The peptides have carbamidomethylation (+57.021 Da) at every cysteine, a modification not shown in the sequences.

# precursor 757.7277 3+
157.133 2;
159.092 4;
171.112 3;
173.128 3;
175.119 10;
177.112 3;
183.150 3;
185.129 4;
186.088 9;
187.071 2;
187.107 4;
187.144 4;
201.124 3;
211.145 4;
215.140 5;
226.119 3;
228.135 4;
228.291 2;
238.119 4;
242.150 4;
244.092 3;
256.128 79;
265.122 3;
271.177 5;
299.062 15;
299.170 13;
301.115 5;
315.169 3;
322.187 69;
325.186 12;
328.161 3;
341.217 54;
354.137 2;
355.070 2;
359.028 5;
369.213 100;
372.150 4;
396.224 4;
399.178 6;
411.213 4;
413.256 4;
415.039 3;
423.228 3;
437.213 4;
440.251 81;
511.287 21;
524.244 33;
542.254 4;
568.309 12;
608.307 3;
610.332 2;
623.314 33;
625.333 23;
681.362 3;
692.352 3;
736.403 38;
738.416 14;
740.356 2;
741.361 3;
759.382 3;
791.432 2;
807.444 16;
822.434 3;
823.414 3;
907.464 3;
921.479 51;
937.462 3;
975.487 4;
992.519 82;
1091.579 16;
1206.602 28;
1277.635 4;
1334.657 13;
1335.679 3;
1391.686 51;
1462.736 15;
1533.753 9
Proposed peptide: (+27.99)-INLAAGGLAAGGADVANALVSDFR
Estimated probability: 0.85
Modified residues: formylation on the N-terminus
Calculated mass: 2270.1655 Da
Error: -1.9 ppm
Intensity explained: 87%
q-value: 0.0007
Organism: Sordaria macrospora
What each peak is: [(157.133, "int LA-CO"), (171.112, "int GL"), (175.119, "y1+"), (185.129, "int LA"), (186.088, "int AN"), (187.071, "int AD"), (187.107, "int VS"), (228.135, "a2+"), (238.119, "b2-H2O+"), (242.150, "int GLA"), (244.092, "int GAD"), (256.128, "b2+"), (299.170, "int NLA"), (301.115, "int GGAD"), (322.187, "y2+"), (341.217, "a3+"), (369.213, "b3+"), (423.228, "b4-NH3+"), (437.213, "y3+"), (440.251, "b4+"), (511.287, "b5+"), (524.244, "y4+"), (568.309, "b6+"), (608.307, "b7-NH3+"), (623.314, "y5+"), (625.333, "b7+"), (736.403, "y6+"), (738.416, "b8+"), (791.432, "b9-H2O+"), (807.444, "y7+"), (907.464, "y20-H2O++"), (921.479, "y8+"), (975.487, "y9-NH3+"), (992.519, "y9+"), (1091.579, "y10+"), (1206.602, "y11+"), (1277.635, "y12+"), (1334.657, "y13+"), (1391.686, "y14+"), (1462.736, "y15+"), (1533.753, "y16+")]

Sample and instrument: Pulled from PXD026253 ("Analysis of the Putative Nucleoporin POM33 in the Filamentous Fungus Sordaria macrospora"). The sample is from Sordaria macrospora. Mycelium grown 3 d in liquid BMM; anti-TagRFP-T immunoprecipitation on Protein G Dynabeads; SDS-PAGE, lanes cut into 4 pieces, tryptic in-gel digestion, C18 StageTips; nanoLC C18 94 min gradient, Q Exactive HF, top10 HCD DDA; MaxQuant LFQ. The sample: material: mycelium; medium: biomalt maize medium (BMM), liquid; time: 3 days growth; extract: anti-TagRFP-T pulldown, in-gel tryptic digest. Digested with trypsin. Instrument of acquisition: Q Exactive HF. Where isotope peaks gave a fragment's charge, it was converted to its singly charged m/z.